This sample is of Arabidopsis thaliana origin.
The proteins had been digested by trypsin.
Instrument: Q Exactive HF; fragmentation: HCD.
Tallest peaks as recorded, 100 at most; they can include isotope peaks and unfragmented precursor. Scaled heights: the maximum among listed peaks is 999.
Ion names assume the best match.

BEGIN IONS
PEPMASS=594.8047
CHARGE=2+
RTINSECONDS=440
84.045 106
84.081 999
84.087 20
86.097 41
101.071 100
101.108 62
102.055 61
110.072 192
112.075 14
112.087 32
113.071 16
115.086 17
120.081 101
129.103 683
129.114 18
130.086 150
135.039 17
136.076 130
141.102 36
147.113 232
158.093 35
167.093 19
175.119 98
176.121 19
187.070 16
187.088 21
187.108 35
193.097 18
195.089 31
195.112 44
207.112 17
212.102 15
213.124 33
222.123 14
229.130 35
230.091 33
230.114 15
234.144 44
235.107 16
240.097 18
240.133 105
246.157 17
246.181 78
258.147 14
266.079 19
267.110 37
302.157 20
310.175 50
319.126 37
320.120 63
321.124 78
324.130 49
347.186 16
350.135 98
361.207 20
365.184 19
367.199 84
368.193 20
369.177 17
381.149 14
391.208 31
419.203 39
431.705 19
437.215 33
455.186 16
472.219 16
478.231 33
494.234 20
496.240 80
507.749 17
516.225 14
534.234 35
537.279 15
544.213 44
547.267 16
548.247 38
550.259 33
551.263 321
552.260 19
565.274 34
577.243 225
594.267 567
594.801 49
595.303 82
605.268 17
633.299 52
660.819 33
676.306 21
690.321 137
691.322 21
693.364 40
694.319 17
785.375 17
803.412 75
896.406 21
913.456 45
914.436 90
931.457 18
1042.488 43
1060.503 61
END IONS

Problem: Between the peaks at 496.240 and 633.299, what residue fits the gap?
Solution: The interval measures 137.059 and matches histidine (H), residue mass 137.059.

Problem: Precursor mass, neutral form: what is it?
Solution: Mass (neutral) 1187.595 Da, computed as (m/z − 1.00728) × 2.

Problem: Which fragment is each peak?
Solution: y1 +K at 147.11 | y2 +Y at 310.18 | y3 +G at 367.20 | y4 +E at 496.24 | y5 +H at 633.30 | y6 +G at 690.32 | y7 +L at 803.41 | y8 +Q at 931.46 | y9 +E at 1060.50 | b2 +KE at 258.15 | b6 at 693.36 | b6++ at 347.19 | b9 +EGY at 1042.49 | y1-H2O at 129.10 | y1-NH3 at 130.09 | y4-H2O at 478.23 | y8-H2O at 913.46 | y8-NH3 at 914.44 | b2-H2O at 240.13 | b3-H2O at 368.19 | b3-NH3 at 369.18 | b8-NH3++ at 431.71 | a1 at 101.11 | precursor++ at 594.80 | internal GHE at 324.13 | internal EGY at 350.14 | internal GHEG at 381.15 | internal LGHE at 437.22 | immonium E-H2O at 84.05 | immonium K-NH3 at 84.08 | immonium L/I at 86.10 | immonium Q at 101.07 | immonium E at 102.06 | immonium H at 110.07 | immonium Y at 136.08 | y6 isotope at 691.32

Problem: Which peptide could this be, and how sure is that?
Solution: {"KEQLGHEGYK": "99%"}